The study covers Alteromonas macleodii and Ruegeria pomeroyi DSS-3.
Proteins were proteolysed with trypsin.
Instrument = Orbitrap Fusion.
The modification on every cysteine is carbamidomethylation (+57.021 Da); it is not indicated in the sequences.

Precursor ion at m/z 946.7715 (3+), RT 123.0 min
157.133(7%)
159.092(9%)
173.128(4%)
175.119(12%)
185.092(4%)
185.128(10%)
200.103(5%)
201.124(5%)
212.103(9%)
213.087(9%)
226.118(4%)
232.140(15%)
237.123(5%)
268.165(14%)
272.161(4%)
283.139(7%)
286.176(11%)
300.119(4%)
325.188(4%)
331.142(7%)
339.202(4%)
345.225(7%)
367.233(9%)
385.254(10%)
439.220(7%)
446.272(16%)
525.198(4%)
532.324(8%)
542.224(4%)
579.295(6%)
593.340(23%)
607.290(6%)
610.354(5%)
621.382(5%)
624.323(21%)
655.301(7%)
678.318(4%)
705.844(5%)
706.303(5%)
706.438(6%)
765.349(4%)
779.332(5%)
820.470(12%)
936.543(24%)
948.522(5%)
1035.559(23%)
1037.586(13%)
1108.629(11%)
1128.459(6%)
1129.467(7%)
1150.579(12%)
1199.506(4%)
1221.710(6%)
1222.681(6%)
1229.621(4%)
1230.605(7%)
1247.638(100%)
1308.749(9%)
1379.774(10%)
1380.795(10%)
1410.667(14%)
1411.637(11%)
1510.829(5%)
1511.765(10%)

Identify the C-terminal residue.
The residue is arginine (R).

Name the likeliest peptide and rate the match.
WGSYLGDGYEAQTYPDSQNLFTLGR
P(correct): 99%

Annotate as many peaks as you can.
159.092 is immonium W, 175.119 is y1, 185.092 is internal-PD-CO, 200.103 is internal-AQ, 213.087 is internal-PD, 232.140 is y2, 272.161 is internal-TLG, 300.119 is internal-PDS, 331.142 is b3, 345.225 is y3, 446.272 is y4, 542.224 is internal-PDSQN, 579.295 is a5, 593.340 is y5, 607.290 is b5, 624.323 is y11^2, 655.301 is internal-PDSQNL, 705.844 is y12^2, 706.438 is y6, 779.332 is b7, 820.470 is y7, 948.522 is y8, 1035.559 is y9, 1128.459 is b10, 1129.467 is b10 M+1, 1150.579 is y10, 1199.506 is b11, 1229.621 is y11-H2O, 1230.605 is y11-NH3, 1247.638 is y11, 1511.765 is y13

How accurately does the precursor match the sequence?
The calculated m/z is 946.7717, so the error is -0.2 ppm.

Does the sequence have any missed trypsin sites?
It has none.

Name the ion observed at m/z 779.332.
Peak at m/z 779.332, assigned b7: the first 7 residues (WGSYLGD), charge 1+.